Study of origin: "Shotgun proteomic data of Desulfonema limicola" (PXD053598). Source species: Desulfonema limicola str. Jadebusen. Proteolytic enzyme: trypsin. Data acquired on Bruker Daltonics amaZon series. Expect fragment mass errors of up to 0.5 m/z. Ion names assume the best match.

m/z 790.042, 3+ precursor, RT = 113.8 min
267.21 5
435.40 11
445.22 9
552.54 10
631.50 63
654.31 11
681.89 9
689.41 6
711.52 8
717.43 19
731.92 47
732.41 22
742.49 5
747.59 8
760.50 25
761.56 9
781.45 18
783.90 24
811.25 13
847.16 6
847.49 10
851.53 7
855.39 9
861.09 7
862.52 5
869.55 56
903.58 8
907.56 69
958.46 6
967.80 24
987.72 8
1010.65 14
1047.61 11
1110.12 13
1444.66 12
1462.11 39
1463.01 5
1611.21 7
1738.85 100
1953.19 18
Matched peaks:
y3: 435.40
y5: 631.50
y6: 760.50
y7: 907.56
y13++: 811.25
y14++: 847.16
y15++: 903.58
y16: 1953.19
b7: 747.59
b12++: 681.89
b15++: 869.55
b17++: 967.80
b18++: 1047.61
y6-H2O: 742.49
b17-H2O++: 958.46
y6 M+1: 761.56
Suggested sequence: AAC[+57.0215]LFLANEKEDVFEPVC[+57.0215]QK
Match probability: 0.99
Competing matches: none in contention
Mods: carbamidomethylation on C3 and carbamidomethylation on C18 | Chemical formula: C104H162N26O33S2 | Calculated mass: 2367.1239 Da | Explained intensity: 45% | Protein match: GAF sensor domain-containing protein (dnl_32670, A0A975B8W6) | Position in protein: 43-62 | Observed mass: 2367.104 Da | Order not fixed by the main ion series: A1-L4, N8-D12, P16-V17, Q19-K20